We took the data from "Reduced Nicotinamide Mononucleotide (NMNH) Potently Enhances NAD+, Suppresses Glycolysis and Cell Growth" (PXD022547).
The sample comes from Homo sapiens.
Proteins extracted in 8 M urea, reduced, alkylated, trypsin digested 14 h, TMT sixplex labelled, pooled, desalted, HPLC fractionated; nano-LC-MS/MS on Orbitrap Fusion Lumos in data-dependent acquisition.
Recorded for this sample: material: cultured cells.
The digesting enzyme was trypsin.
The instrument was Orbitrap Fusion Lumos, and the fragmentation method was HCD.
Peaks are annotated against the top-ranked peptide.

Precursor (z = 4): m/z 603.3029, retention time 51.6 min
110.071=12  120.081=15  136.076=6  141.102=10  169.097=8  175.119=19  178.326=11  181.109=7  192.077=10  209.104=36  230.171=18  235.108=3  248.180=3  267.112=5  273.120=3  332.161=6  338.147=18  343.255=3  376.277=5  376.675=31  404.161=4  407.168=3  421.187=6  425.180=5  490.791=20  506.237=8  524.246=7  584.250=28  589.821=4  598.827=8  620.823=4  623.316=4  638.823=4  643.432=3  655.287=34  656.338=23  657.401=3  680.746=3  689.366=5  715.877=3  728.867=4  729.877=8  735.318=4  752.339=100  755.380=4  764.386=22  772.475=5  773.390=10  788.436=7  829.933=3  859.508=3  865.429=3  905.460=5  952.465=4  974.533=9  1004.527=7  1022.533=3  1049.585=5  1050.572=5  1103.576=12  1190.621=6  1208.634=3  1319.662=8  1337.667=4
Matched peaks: 175.12 -> y1, 421.19 -> y3, 584.25 -> y4, 655.29 -> y5, 752.34 -> y6, 376.68 -> y6++, 865.43 -> y7, 952.47 -> y8, 209.10 -> b2, 338.15 -> b3, 425.18 -> b4, 524.25 -> b5, 623.32 -> b6, 490.79 -> b7++, 598.83 -> b9++, 656.34 -> b10++, 729.88 -> b11++, 773.39 -> b12++, 829.93 -> b13++, 273.12 -> y2-NH3, 404.16 -> y3-NH3, 735.32 -> y6-NH3, 407.17 -> b4-H2O, 506.24 -> b5-H2O, 1049.59 -> b8-H2O, 1050.57 -> b8-NH3, 589.82 -> b9-H2O++, 764.39 -> b12-H2O++, 905.46 -> b15-NH3++, 181.11 -> a2, 141.10 -> int. PA-CO, 169.10 -> int. PA, 235.11 -> int. FS, 332.16 -> int. PAY, 643.43 -> int. SVVK(tmt), 689.37 -> int. K(tmt)SED, 110.07 -> imm. H, 120.08 -> imm. F, 136.08 -> imm. Y, 230.17 -> whole tag
Plausible peptides: {"AHESVVK(tmt)SEDFSLPAYMDR": "secure"}
Mods: a TMT 6/10/11-plex tag on K7
Chemical formula: C103[13C]4H165N26[15N]O34S
Theoretical neutral mass: 2409.1838 Da
Precursor mass error: -0.5 ppm
Bonds covered: 15 of 18
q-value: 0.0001
Protein match: Cytochrome c oxidase subunit 4 isoform 1, mitochondrial (COX4I1, P13073)
Residues: 23-41
Taxon: Homo sapiens
Measured neutral mass: 2409.182 Da